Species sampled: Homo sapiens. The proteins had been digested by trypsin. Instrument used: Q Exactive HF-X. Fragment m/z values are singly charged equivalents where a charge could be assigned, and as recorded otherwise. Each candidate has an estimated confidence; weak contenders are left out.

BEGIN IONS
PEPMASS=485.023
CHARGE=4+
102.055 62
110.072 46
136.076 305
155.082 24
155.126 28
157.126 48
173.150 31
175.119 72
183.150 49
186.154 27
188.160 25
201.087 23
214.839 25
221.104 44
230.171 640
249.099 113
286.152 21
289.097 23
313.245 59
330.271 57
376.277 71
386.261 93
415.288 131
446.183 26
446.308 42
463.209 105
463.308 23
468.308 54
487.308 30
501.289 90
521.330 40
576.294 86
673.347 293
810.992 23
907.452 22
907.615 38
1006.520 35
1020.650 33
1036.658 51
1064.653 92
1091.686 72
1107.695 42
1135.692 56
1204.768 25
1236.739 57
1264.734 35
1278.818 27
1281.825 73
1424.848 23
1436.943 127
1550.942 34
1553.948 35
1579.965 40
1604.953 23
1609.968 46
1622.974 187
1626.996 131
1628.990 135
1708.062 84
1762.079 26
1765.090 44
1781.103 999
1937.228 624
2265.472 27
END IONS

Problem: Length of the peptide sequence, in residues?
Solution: Residue count: 12.

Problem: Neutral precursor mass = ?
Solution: A neutral mass of 1936.063 Da follows from (m/z − 1.00728) × 4.

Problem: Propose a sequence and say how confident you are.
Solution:
1) GK(tmt)YK(tmt)EAEPLC(cam)QR [99%]

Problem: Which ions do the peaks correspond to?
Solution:
mz,ion
102.055,Imm-E
136.076,Imm-Y
175.119,y1
230.171,whole tag
286.152,y2-NH3
415.288,b2
446.183,y3-NH3
463.209,y3
468.308,b4++
576.294,y4
673.347,y5
1036.658,a5
1064.653,b5
1107.695,a6
1135.692,b6
1236.739,a7
1264.734,b7

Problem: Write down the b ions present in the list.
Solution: b2, b4, b5, b6 and b7.

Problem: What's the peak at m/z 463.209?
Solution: The annotation at m/z 463.209 is y3, which stands for the last 3 residues (CQR), charge 1+.

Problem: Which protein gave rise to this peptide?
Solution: Kinesin light chain 4 (KLC4, Q9NSK0), residues 309 to 320.